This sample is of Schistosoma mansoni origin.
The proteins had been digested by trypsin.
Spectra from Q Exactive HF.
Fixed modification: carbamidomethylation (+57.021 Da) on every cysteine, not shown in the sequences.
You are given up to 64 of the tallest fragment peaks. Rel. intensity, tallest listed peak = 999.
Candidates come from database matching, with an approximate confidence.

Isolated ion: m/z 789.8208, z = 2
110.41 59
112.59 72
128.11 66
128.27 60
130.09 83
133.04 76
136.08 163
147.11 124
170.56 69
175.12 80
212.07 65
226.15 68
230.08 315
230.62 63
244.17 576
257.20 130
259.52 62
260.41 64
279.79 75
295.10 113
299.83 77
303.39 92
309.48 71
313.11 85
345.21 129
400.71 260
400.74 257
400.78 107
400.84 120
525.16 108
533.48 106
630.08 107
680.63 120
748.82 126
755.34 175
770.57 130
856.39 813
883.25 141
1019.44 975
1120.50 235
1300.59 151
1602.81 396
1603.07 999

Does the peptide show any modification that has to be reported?
None.

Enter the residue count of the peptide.
14 residues.

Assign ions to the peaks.
- y1, 147.11
- y2, 244.17
- y3, 345.21
- y6, 755.34
- y7, 856.39
- y8, 1019.44
- y9, 1120.50
- b2, 230.08
- y1-NH3, 130.09
- y2-H2O, 226.15
- b2-H2O, 212.07
- immonium C(cam), 133.04
- immonium Y, 136.08

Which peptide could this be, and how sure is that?
DNGDGTYTCSYTPK (99%)

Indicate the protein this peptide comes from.
Filamin (A0A5K4E8T7), residues 883 to 896; it is shared, with other genes numbering 4.

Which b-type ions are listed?
b2.